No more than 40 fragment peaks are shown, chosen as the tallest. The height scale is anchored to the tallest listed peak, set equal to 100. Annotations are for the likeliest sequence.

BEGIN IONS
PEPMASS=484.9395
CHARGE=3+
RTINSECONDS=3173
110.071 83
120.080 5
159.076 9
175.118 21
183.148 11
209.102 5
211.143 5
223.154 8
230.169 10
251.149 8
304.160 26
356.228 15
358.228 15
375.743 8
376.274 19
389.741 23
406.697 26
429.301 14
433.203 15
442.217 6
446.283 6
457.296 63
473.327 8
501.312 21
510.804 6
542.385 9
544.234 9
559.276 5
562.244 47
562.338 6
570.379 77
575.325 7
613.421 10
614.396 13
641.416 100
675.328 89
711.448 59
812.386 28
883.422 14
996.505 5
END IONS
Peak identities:
175.118  y1 +R
304.160  y2 +E
433.203  y3 +E
562.244  y4 +E
675.328  y5 +L
812.386  y6 +H
406.697  y6++
883.422  y7 +A
442.217  y7++
996.505  y8 +L
358.228  b2 +[TMT6plex]-AG
457.296  b3 +V
570.379  b4 +L
641.416  b5 +A
389.741  b6++ +H
446.283  b7++ +L
510.804  b8++ +E
575.325  b9++ +E
544.234  y4-H2O
429.301  a3
542.385  a4
613.421  a5
209.102  int(AH)
223.154  int(HL-CO)
251.149  int(HL)
110.071  H immonium
230.169  whole tag
Suggested sequence: [TMT6plex]-AGVLAHLEEER - 99%
Modified residues: a TMT 6/10/11-plex tag on the N-terminus
Elemental formula: C60[13C]4H106N17[15N]O20
Calculated monoisotopic mass: 1451.7935 Da
Cleavages seen: 9 of 10
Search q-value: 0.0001
Residues the ladder does not order: A1-G2

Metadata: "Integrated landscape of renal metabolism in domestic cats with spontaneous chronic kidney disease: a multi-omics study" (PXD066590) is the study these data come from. Organism(s): Felis catus. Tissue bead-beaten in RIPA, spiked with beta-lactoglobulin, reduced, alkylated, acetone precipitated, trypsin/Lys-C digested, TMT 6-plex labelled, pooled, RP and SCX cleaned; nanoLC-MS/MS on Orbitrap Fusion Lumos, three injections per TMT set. Conditions of this sample: material: kidney cortex. Proteins were proteolysed with trypsin. The instrument was Orbitrap Fusion Lumos.